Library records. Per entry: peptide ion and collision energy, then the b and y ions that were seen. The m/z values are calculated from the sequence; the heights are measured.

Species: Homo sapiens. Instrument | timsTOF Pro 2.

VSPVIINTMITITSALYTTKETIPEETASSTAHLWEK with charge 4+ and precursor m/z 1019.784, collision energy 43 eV
383.229 100 b4
392.211 90 y6^2
462.235 70 y3
496.313 62 b5
609.397 37 b6
712.378 24 y5
783.415 70 y6
793.378 79 y14^2
955.528 29 b9
1029.013 61 y18^2
1058.526 34 y9
1129.564 86 y10
1230.611 46 y11
1397.693 6 y25^2
1423.759 36 b26^2
1504.759 37 y27^2

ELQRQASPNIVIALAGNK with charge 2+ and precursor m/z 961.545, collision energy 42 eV
389.214 100 y4
502.298 88 y5
655.352 45 b5
686.420 85 y7
785.488 45 y8
813.421 70 b7
898.572 12 y9
1109.668 10 y11
1196.700 10 y12
1236.670 51 b11
1349.754 75 b12
1533.875 54 b14

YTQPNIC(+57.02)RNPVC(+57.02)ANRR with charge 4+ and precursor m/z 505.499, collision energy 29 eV
265.118 100 b2
517.248 57 b8^2
574.269 38 b9^2
651.817 45 y10^2
708.359 45 y11^2
765.380 73 y12^2
813.907 99 y13^2
1033.488 48 b8

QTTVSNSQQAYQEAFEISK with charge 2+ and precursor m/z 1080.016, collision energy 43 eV
234.145 100 y2
347.229 74 y3
430.230 57 b4
476.271 37 y4
517.262 22 b5
623.340 84 y5
631.305 30 b6
694.377 36 y6
718.337 43 b7
823.420 47 y7
846.395 74 b8
951.478 57 y8
974.454 54 b9
1045.491 40 b10
1114.542 71 y9
1185.579 55 y10
1313.637 35 y11
1441.696 6 y12
1465.655 29 b13
1528.728 41 y13

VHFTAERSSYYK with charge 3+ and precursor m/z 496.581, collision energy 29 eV
237.135 37 b2
310.176 38 y2
384.203 71 b3
402.206 67 y6^2
473.239 22 y3
485.251 35 b4
502.246 36 y8^2
508.251 4 b9^2
552.770 82 y9^2
556.288 43 b5
560.271 48 y4
589.783 84 b10^2
626.304 77 y10^2
647.304 20 y5
671.315 25 b11^2
685.330 42 b6
694.833 100 y11^2
932.447 20 y7
1003.484 23 y8
1015.496 32 b9
1104.532 23 y9
1178.559 25 b10
1251.600 9 y10

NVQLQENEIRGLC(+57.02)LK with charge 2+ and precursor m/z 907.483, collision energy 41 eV
260.197 100 y2
342.177 53 b3
420.228 39 y3
455.261 89 b4
583.320 85 b5
590.333 31 y5
712.362 84 b6
746.434 45 y6
826.405 20 b7
859.518 84 y7
955.448 27 b8
1068.532 35 b9
1102.604 42 y9
1224.633 41 b10
1231.646 33 y10
1359.705 60 y11
1394.739 5 b12
1472.789 19 y12
1554.769 22 b13
1600.848 11 y13

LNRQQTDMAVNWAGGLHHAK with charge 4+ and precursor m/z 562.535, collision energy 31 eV
256.651 45 b4^2
384.235 36 b3
428.717 37 b7^2
488.759 20 y9^2
492.268 34 y4
512.294 46 b4
529.756 19 b9^2
545.781 30 y10^2
579.290 27 b10^2
595.315 24 y11^2
605.352 9 y5
630.833 21 y12^2
636.312 46 b11^2
640.353 22 b5
662.373 29 y6
696.354 27 y13^2
719.395 100 y7
729.351 27 b12^2
741.400 21 b6
753.867 26 y14^2
790.432 58 y8
804.391 22 y15^2
856.427 17 b7
976.511 33 y9
987.468 16 b8
1058.505 21 b9
1090.554 21 y10
1157.573 18 b10

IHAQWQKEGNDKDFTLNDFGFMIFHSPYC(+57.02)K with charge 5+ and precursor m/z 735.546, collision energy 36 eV
251.150 29 b2
396.179 50 y6^2
450.246 41 b4
567.260 70 y4
636.325 48 b5
654.292 55 y5
654.310 65 b11^2
693.820 51 y11^2
764.384 56 b6
767.354 100 y12^2
791.350 70 y6
938.419 84 y7
938.431 47 y15^2
1051.503 56 y8
1241.564 64 y20^2